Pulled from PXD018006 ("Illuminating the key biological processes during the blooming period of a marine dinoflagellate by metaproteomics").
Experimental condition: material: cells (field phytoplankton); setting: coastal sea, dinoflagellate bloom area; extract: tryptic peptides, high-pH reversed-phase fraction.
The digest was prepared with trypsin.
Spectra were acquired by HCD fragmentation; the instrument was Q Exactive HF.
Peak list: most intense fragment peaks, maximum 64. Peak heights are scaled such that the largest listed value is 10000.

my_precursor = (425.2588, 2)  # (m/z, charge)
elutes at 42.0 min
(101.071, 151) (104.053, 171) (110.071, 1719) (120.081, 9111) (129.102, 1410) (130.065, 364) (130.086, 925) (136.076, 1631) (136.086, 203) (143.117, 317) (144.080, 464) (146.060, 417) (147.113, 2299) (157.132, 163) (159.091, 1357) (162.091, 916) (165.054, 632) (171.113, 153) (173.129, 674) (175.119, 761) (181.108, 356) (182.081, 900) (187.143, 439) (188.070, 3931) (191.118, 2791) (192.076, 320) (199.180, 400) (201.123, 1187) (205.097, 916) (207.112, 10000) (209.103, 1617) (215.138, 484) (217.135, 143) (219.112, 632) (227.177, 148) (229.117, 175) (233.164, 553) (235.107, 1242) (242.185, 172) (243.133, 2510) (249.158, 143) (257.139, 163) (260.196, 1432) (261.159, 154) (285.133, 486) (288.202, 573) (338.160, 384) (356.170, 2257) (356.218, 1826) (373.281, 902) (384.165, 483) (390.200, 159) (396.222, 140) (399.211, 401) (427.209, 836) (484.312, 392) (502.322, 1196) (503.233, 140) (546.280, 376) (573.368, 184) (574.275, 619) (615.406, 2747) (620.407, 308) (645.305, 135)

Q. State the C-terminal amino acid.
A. Lysine, K.

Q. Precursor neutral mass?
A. Taking the proton mass 1.00728 off the m/z and then multiplying by 2 gives 848.503 Da.

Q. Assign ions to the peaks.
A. 147.113 (y1 +K), 260.196 (y2 +I), 373.281 (y3 +L), 502.322 (y4 +E), 615.406 (y5 +L), 235.107 (b2 +SF), 129.102 (y1-18), 130.086 (y1-17), 242.185 (y2-18), 484.312 (y4-18), 207.112 (a2), 199.180 (int. LI-28), 215.138 (int. LE-28), 227.177 (int. LI), 233.164 (int. FL-28), 243.133 (int. LE), 261.159 (int. FL), 356.218 (int. LEL), 390.200 (int. FLE), 120.081 (Imm-F)

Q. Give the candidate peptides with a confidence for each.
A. SFLELIK
Estimated probability: 0.98
Also possible: -

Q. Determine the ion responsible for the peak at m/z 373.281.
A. mz=373.281; ion=y3; description=the last 3 residues (LIK), charge 1+

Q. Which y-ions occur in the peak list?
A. y1, y2, y3, y4 and y5.

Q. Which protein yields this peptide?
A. AAA+ ATPase domain-containing protein (PCOR1329_LOCUS2224, A0ABN9PEF7, Prorocentrum cordatum), residues 2712 to 2718 (not unique: other genes encoding it, 2).

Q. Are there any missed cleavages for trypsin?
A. There are none.